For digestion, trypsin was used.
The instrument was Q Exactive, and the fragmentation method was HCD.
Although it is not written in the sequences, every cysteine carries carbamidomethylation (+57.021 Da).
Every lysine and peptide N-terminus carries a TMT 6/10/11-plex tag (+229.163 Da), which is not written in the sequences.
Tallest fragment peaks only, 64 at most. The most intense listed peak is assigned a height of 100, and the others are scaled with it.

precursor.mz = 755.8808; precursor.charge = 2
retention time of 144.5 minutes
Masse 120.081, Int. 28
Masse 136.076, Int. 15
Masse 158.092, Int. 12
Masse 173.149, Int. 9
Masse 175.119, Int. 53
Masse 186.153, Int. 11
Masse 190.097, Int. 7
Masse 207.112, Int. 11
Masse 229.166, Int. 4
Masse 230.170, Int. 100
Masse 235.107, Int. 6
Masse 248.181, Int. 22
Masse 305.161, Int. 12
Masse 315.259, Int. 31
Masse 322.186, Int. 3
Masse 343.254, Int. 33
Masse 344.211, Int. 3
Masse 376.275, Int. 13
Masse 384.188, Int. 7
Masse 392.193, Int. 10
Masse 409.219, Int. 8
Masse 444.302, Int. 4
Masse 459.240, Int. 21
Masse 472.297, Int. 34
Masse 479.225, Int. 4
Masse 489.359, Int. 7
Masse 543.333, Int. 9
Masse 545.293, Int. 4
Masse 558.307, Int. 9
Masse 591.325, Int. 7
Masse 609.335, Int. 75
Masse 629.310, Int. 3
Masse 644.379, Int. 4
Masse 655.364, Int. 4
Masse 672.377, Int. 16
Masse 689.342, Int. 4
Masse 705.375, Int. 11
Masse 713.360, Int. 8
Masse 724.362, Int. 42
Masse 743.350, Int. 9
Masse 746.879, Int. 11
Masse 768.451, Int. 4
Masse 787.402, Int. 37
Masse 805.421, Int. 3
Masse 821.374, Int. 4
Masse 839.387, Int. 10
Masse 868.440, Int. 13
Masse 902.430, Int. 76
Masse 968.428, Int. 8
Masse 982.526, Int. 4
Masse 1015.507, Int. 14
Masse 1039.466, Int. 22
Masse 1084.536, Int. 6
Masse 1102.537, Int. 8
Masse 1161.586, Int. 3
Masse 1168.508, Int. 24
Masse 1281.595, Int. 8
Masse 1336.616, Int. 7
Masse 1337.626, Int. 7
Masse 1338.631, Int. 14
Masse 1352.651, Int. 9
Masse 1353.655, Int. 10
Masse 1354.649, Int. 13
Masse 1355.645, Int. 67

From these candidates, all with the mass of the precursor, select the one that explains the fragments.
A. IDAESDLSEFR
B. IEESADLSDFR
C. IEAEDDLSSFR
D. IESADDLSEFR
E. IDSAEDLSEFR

The peptide is IEAEDDLSSFR (C).

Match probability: 0.99
Peak annotations:
- F immonium, 120.081
- y1-NH3, 158.092
- y1, 175.119
- int. SF-CO, 207.112
- cleaved tag, 230.170
- int. SF, 235.107
- y2-NH3, 305.161
- a1, 315.259
- y2, 322.186
- b1, 343.254
- y3-NH3, 392.193
- y3, 409.219
- a2, 444.302
- b2, 472.297
- y4-NH3, 479.225
- b3, 543.333
- y5-H2O, 591.325
- y5, 609.335
- a4, 644.379
- b4, 672.377
- y6, 724.362
- parent-H2O++, 746.879
- b5, 787.402
- y7-H2O, 821.374
- y7, 839.387
- b6, 902.430
- y8, 968.428
- b7, 1015.507
- y9, 1039.466
- b8-H2O, 1084.536
- b8, 1102.537
- y10, 1168.508